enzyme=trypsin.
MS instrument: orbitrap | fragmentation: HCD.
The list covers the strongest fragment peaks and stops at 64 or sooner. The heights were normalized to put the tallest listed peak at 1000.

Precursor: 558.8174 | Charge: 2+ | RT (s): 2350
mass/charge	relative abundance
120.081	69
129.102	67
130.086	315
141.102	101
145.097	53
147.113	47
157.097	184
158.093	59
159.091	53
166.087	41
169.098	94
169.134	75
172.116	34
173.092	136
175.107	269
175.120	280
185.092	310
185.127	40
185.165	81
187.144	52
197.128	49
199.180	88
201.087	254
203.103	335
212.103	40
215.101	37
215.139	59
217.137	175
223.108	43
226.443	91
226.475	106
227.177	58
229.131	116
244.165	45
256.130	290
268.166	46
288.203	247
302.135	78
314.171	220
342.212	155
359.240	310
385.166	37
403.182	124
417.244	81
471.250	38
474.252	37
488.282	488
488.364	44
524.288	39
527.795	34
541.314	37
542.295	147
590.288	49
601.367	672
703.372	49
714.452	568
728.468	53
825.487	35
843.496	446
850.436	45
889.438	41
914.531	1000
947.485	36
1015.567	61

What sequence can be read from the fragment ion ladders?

The 2+ precursor at m/z 558.8174 corresponds to a neutral mass of 1115.620 Da.

y series | from C-terminus | start H2O + H+ (19.018):
y1 175.120: +156.102 = R
y2 288.203: +113.083 = L/I
y3 417.244: +129.041 = E
y4 488.282: +71.038 = A
y5 601.367: +113.085 = L/I
y6 714.452: +113.085 = L/I
y7 843.496: +129.044 = E
y8 914.531: +71.035 = A
Between the last y ion and the whole peptide (MH+): 202.10 = a gap, perhaps A + M, or T + T

We read the b series from the N-terminus, starting from a proton (1.007):
b2 203.103: +202.096 = a gap, perhaps A + M, or T + T
b4 403.182: +200.079 = a gap, perhaps A + E

The steps fix [gap 202.096]AELLAELR, where a mass stands for residues that they leave open. Any L could be I.

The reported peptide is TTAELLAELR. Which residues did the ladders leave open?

- TT: calculated 202.095, observed 202.096
Total: 1115.619 Da calculated, 1115.620 Da from the precursor.

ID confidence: 99%
Marked peaks:
* 175.120 = y1
* 288.203 = y2
* 417.244 = y3
* 488.282 = y4
* 601.367 = y5
* 714.452 = y6
* 843.496 = y7
* 914.531 = y8
* 203.103 = b2
* 403.182 = b4
* 158.093 = y1-NH3
* 471.250 = y4-NH3
* 825.487 = y7-H2O
* 185.092 = b2-H2O
* 256.130 = b3-H2O
* 175.107 = a2
* 145.097 = internal TA-CO
* 173.092 = internal TA
* 185.127 = internal LA
* 199.180 = internal LL-CO
* 201.087 = internal AE
* 227.177 = internal LL
* 302.135 = internal TAE
* 314.171 = internal AEL